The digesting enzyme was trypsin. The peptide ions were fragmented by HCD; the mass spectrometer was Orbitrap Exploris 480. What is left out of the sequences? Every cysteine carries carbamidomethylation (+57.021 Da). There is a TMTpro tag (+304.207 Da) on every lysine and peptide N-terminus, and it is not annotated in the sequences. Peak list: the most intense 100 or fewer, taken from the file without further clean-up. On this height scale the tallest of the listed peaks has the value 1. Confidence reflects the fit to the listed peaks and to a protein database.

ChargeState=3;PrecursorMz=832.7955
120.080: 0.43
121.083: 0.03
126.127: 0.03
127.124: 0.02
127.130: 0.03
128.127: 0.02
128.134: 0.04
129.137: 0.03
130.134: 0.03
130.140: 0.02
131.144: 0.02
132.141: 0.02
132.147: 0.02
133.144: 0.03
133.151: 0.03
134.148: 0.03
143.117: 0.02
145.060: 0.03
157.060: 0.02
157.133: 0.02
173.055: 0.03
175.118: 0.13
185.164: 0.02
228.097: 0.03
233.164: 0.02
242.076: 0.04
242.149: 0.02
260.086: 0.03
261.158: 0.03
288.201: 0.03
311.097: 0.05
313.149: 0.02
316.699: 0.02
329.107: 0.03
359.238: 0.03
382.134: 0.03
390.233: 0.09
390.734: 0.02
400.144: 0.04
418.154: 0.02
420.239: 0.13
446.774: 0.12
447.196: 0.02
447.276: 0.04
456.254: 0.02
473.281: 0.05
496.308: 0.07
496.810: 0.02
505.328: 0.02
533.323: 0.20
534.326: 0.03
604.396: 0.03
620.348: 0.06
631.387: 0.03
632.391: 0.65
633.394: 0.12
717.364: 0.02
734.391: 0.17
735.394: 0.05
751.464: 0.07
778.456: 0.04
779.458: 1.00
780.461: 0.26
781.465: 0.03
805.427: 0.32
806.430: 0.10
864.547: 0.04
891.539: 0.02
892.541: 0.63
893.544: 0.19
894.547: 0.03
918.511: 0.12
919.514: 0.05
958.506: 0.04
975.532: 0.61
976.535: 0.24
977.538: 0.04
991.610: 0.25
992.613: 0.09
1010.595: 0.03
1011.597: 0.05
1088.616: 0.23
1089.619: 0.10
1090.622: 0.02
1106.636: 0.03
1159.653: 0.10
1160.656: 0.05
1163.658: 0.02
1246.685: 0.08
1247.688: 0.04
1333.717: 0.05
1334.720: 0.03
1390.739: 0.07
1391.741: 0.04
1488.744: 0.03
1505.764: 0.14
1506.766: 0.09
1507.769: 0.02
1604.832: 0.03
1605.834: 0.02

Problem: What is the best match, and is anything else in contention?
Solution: DIVFLVDGSSALGLANFNAIR (prob. 99%)

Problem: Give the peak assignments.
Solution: [(175.118, "y1 +R"), (288.201, "y2 +I"), (359.238, "y3 +A"), (473.281, "y4 +N"), (620.348, "y5 +F"), (734.391, "y6 +N"), (805.427, "y7 +A"), (918.511, "y8 +L"), (975.532, "y9 +G"), (1088.616, "y10 +L"), (1159.653, "y11 +A"), (1246.685, "y12 +S"), (1333.717, "y13 +S"), (1390.739, "y14 +G"), (1505.764, "y15 +D"), (1604.832, "y16 +V"), (420.239, "b1 +D"), (533.323, "b2 +I"), (632.391, "b3 +V"), (779.458, "b4 +F"), (892.541, "b5 +L"), (991.610, "b6 +V"), (1106.636, "b7 +D"), (1163.658, "b8 +G"), (456.254, "y4-NH3"), (717.364, "y6-NH3"), (958.506, "y9-NH3"), (1488.744, "y15-NH3"), (505.328, "a2"), (604.396, "a3"), (751.464, "a4"), (864.547, "a5"), (145.060, "GS internal"), (173.055, "DG internal"), (233.164, "FL-CO internal"), (242.076, "DGS-H2O internal"), (242.149, "ALG internal"), (260.086, "DGS internal"), (261.158, "FL internal"), (447.196, "ANFN internal"), (120.080, "imm F"), (126.127, "tag reporter"), (127.124, "tag reporter"), (127.130, "tag reporter"), (128.127, "tag reporter"), (128.134, "tag reporter"), (129.137, "tag reporter"), (130.134, "tag reporter"), (130.140, "tag reporter"), (131.144, "tag reporter"), (132.141, "tag reporter"), (132.147, "tag reporter"), (133.144, "tag reporter"), (133.151, "tag reporter"), (134.148, "tag reporter"), (121.083, "imm F iso1"), (534.326, "b2 iso1"), (633.394, "b3 iso1"), (735.394, "y6 iso1"), (780.461, "b4 iso1"), (781.465, "b4 iso2"), (806.430, "y7 iso1"), (893.544, "b5 iso1"), (894.547, "b5 iso2"), (919.514, "y8 iso1"), (976.535, "y9 iso1"), (977.538, "y9 iso2"), (992.613, "b6 iso1"), (1089.619, "y10 iso1"), (1090.622, "y10 iso2"), (1160.656, "y11 iso1"), (1247.688, "y12 iso1"), (1334.720, "y13 iso1"), (1391.741, "y14 iso1"), (1506.766, "y15 iso1"), (1507.769, "y15 iso2"), (1605.834, "y16 iso1")]

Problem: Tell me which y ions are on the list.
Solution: y1, y2, y3, y4, y5, y6, y7, y8, y9, y10, y11, y12, y13, y14, y15 and y16.

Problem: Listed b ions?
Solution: b1, b2, b3, b4, b5, b6, b7 and b8.